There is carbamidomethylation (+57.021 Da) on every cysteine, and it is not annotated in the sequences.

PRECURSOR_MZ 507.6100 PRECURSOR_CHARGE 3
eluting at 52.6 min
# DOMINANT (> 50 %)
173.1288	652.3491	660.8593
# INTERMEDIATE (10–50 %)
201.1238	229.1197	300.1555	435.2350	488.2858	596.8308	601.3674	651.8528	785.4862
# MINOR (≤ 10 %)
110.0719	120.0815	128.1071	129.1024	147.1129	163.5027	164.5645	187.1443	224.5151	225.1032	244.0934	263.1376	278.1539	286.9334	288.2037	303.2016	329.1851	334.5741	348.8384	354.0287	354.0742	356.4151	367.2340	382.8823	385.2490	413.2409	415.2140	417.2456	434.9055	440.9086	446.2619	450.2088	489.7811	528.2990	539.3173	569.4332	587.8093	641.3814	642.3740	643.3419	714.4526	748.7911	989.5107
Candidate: SIQN(+0.98)VSHLILHMK, 0.90
Elemental formula: C67H113N19O19S | Monoisotopic mass: 1519.8181 Da | Mass error: -6.5 ppm | Explained intensity: 73% | Protein's organism: Homo sapiens | Order not shown by the fragments: S1-I2, H7-L8
Interpreted peaks: 110.0719 imm(H) | 129.1024 y1-H2O | 147.1129 y1 | 173.1288 a2 | 201.1238 b2 | 244.0934 int(QN(+0.98)) | 278.1539 y2 | 329.1851 b3 | 415.2140 y3 | 440.9086 y11+++ | 446.2619 y7++ | 489.7811 y8++ | 528.2990 y4 | 539.3173 y9++ | 596.8308 y10++ | 641.3814 y5 | 651.8528 y11-H2O++ | 652.3491 y11-NH3++ | 660.8593 y11++

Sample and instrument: The sample derives from Homo sapiens. The proteins were cleaved with trypsin. The fragments were produced by HCD.